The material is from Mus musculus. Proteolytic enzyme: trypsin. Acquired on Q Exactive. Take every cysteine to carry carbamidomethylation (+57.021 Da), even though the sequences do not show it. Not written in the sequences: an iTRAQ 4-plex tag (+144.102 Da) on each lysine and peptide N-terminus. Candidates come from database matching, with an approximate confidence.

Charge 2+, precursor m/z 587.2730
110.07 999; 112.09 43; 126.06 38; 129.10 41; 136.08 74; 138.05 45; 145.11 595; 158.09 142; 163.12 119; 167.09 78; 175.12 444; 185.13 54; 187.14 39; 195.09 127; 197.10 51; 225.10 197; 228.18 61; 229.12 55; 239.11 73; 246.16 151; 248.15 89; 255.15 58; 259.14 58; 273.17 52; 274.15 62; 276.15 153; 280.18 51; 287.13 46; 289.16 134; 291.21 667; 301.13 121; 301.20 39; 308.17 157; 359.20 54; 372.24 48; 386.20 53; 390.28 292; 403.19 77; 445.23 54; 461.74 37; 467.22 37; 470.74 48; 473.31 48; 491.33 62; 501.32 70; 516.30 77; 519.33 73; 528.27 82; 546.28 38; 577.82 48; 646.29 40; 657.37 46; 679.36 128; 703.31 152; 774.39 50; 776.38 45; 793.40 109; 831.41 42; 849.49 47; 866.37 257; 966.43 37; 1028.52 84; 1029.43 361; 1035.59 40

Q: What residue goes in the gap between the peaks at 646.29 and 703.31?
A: Spacing 57.02 -> glycine (G), residue mass 57.02.

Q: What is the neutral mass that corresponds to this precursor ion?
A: (m/z − 1.00728) × 2 = 1172.531 Da.

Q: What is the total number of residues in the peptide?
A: Length: 10 residues.

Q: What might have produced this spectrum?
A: YYGGGNEGGR [99%]

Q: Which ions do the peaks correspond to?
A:
- 112.09: imm(R-NH3)
- 136.08: imm(Y)
- 145.11: intact tag
- 158.09: y(1)-NH3
- 175.12: y(1)
- 280.18: a(1)
- 289.16: y(3)
- 308.17: b(1)
- 646.29: y(7)
- 703.31: y(8)
- 866.37: y(9)

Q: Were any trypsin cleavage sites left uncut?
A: Zero.

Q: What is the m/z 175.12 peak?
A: Peak m/z 175.12 -> y(1): the last residue (R), charge 1+.

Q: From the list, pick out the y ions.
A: y1, y3, y7, y8 and y9.

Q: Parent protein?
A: Heterogeneous nuclear ribonucleoprotein L (Hnrnpl, Q8R081), residues 47 to 56.